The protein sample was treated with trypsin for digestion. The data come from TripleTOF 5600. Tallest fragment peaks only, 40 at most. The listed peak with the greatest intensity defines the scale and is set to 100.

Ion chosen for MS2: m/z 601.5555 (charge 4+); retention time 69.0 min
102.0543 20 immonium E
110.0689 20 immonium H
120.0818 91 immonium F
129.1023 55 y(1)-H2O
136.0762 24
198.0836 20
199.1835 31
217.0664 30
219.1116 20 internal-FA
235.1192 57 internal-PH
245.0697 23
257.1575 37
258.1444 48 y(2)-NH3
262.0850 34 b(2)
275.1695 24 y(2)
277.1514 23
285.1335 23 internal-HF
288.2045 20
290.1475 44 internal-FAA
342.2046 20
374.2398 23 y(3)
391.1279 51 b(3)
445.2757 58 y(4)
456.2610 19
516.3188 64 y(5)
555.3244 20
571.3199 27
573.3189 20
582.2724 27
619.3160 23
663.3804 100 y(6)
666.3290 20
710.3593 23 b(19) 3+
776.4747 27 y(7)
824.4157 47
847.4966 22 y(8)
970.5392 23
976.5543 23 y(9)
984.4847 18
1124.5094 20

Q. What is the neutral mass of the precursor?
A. 2402.193 Da, i.e. (m/z − 1.00728) × 4.

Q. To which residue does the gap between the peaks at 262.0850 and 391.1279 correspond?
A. Gap of 129.0429 observed, consistent with residue mass 129.0426 for glutamate (E).

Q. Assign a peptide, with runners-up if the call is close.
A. M[Oxidation]NELGEEVKPHFEAIFAAVQK
Conf.: 0.99

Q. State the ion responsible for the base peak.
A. For m/z 663.3804, the assignment is y(6): the last 6 residues (FAAVQK), charge 1+.